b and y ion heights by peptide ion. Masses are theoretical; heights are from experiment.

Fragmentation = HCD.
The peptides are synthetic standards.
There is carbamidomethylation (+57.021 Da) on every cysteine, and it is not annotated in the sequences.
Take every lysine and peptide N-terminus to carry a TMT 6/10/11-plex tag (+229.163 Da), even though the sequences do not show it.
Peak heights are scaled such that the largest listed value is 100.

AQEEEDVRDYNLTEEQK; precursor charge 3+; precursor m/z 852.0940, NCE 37
301.207 20 b1
376.276 27 y1
429.266 12 b2
504.334 15 y2
558.308 10 b3
593.799 5 b8++
633.377 12 y3
651.312 8 b9++
687.351 12 b4
762.419 10 y4
789.865 5 b11++
812.431 100 y11++
816.394 12 b5
846.407 10 b12++
863.467 15 y5
869.944 2 y12++
931.421 67 b6
934.465 5 y13++
961.452 5 b14++
976.551 8 y6
998.987 5 y14++
1025.974 5 b15++
1030.489 5 b7
1090.003 5 b16++
1127.537 2 y16++
1253.657 5 y8
1301.617 2 b9
1368.684 5 y9

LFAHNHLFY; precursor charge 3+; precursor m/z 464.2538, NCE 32
182.081 21 y1
329.150 12 y2
343.254 6 b1
349.713 13 b4++
406.734 37 b5++
475.264 100 b6++
490.323 10 b2
531.806 16 b7++
561.360 16 b3
605.340 1 b8++
698.419 13 b4
812.462 31 b5
949.521 1 b6

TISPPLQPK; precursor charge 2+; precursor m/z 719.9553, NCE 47
331.218 100 b1
376.276 27 y1
444.302 35 b2
454.792 1 y6++
473.328 81 y2
531.334 32 b3
601.387 3 y3
628.387 2 b4
714.471 1 y4
811.524 5 y5
838.524 2 b6
908.577 3 y6

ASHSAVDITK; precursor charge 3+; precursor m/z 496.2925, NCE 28
263.153 23 b3++
295.707 2 y3++
301.207 1 b1
306.669 58 b4++
342.187 90 b5++
376.276 28 y1
388.239 4 b2
391.722 28 b6++
449.235 100 b7++
477.323 68 y2
505.777 7 b8++
525.298 8 b3
556.301 2 b9++
590.407 17 y3
612.330 3 b4
683.367 4 b5
705.434 29 y4
782.436 1 b6
804.503 9 y5
875.540 2 y6
897.463 2 b7

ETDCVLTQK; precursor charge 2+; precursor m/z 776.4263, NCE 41
359.213 49 b1
376.276 62 y1
460.260 16 b2
504.334 42 y2
575.287 100 b3
605.382 59 y3
718.466 40 y4
735.318 72 b4
817.534 10 y5
834.386 66 b5
947.471 50 b6
977.565 29 y6
1048.518 15 b7
1092.592 10 y7
1176.577 12 b8
1193.640 17 y8

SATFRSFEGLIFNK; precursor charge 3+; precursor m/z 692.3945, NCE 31
317.202 7 b1
319.197 5 y3++
375.739 5 y4++
376.276 34 y1
388.239 4 b2
396.732 26 b5++
440.248 10 b6++
489.287 5 b3
490.319 44 y2
513.782 5 b7++
578.303 90 b8++
606.814 17 b9++
636.355 22 b4
637.387 100 y3
642.363 5 y9++
663.356 61 b10++
719.898 78 b11++
720.414 28 y10++
750.471 42 y4
793.432 33 b12++
793.948 20 y11++
844.472 15 y12++
850.454 25 b13++
863.555 8 y5
879.991 24 y13++
920.577 59 y6
1049.619 6 y7
1155.600 7 b8
1196.688 11 y8
1212.621 3 b9
1283.720 10 y9
1325.705 11 b10
1438.789 9 b11
1585.858 4 b12

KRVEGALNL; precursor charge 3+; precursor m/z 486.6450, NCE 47
132.102 43 y1
246.145 8 y2
294.218 5 b1++
372.268 22 b2++
486.324 46 b4++
514.834 100 b5++
550.353 59 b6++
606.895 10 b7++
663.917 5 b8++
1028.662 10 b5
1099.699 6 b6

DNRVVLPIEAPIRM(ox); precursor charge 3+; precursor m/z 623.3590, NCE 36
166.053 14 y1
308.174 36 b3++
345.197 68 b1
357.708 18 b4++
407.243 45 b5++
463.785 59 b6++
471.758 9 y8++
512.311 32 b7++
532.291 9 y4
568.853 27 b8++
603.328 14 y5
633.374 100 b9++
668.893 77 b10++
717.419 14 b11++
732.371 14 y6
762.440 14 y13++
773.961 18 b12++
813.478 9 b5
926.562 14 b6
942.508 18 y8

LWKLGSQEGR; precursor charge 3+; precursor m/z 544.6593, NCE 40
175.119 47 y1
232.140 100 y2
343.254 60 b1
361.183 7 y3
443.799 46 b3++
489.242 6 y4
500.341 22 b4++
528.852 31 b5++
529.334 32 b2
552.322 20 y8++
572.368 39 b6++
576.274 13 y5
633.295 45 y6
636.397 30 b7++
645.362 61 y9++
700.919 19 b8++
729.429 22 b9++
746.379 37 y7
1103.637 5 y8
1289.716 5 y9